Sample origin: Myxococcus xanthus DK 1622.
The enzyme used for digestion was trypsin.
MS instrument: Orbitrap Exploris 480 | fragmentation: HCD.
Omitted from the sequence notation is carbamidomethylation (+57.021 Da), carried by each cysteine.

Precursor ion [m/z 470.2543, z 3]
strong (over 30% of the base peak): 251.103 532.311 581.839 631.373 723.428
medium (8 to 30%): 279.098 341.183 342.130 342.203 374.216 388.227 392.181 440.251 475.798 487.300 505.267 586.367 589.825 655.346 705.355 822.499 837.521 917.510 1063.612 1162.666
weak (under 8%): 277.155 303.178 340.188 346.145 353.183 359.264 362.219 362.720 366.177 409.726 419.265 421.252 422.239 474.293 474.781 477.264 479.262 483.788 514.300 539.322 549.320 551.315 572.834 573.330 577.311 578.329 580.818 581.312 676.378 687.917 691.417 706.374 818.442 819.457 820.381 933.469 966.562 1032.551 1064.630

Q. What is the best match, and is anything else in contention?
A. VMDPELHIDLVK
Assignment confidence: firm
Competing matches: none close

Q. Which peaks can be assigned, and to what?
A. 340.19 is PEL internal; 342.13 is DPE internal; 346.15 is b3; 359.26 is y3; 362.72 is y6^2; 366.18 is HID internal; 419.27 is y7^2; 474.29 is y4; 474.78 is y8-H2O^2; 479.26 is LHID internal; 483.79 is y8^2; 532.31 is y9^2; 580.82 is y10-H2O^2; 581.31 is y10-NH3^2; 589.83 is y10^2; 655.35 is y11^2; 705.36 is PELHID internal; 837.52 is y7; 966.56 is y8; 1063.61 is y9
Another precursor seems to contribute: LLDYIVPDKVHVIAAGR (4+), giving 303.18 is y3; 342.20 is b3; 374.22 is y4; 487.30 is y5; 505.27 is b4; 586.37 is y6; 723.43 is y7; 822.50 is y8; 1162.67 is y11